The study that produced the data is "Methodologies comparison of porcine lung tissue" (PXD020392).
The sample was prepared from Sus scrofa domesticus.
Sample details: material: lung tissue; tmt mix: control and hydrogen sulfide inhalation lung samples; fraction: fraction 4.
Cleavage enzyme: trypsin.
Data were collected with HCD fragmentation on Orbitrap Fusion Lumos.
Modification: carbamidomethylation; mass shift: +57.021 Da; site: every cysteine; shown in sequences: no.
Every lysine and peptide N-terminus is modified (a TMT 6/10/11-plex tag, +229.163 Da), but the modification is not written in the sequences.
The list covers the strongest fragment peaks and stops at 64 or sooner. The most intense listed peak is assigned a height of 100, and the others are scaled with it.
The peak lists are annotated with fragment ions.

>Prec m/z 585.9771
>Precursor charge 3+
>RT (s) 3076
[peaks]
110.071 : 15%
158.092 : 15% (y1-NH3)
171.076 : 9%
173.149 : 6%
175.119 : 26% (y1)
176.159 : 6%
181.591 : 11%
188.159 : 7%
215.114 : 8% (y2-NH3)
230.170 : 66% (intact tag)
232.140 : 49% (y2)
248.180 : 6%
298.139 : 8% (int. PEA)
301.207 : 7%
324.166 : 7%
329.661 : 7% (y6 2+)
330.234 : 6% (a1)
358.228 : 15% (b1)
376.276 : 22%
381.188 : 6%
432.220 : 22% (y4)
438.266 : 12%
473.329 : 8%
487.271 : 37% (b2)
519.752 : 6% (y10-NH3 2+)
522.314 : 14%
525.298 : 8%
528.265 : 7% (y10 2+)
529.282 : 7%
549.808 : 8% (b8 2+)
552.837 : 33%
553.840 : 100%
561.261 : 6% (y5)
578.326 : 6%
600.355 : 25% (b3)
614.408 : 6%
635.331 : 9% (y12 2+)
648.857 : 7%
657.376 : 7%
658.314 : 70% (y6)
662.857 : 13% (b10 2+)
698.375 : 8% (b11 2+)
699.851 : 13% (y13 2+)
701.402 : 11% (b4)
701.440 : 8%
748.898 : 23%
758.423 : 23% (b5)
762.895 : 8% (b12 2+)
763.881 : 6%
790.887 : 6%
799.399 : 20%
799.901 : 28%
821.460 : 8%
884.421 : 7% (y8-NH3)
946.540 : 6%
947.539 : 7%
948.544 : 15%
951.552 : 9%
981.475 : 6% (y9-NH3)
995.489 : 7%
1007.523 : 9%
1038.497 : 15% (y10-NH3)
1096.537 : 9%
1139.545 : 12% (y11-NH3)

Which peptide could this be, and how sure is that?
1. QELTGPSRPEAEGR (prob. 0.99)

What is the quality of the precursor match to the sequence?
Error in ppm: -1.1 (calculated m/z 585.9777).

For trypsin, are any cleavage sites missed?
None were missed.

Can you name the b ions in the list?
b1, b2, b3, b4, b5, b8, b10, b11 and b12.

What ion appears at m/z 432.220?
The m/z 432.220 peak is y4, meaning the last 4 residues (AEGR), charge 1+.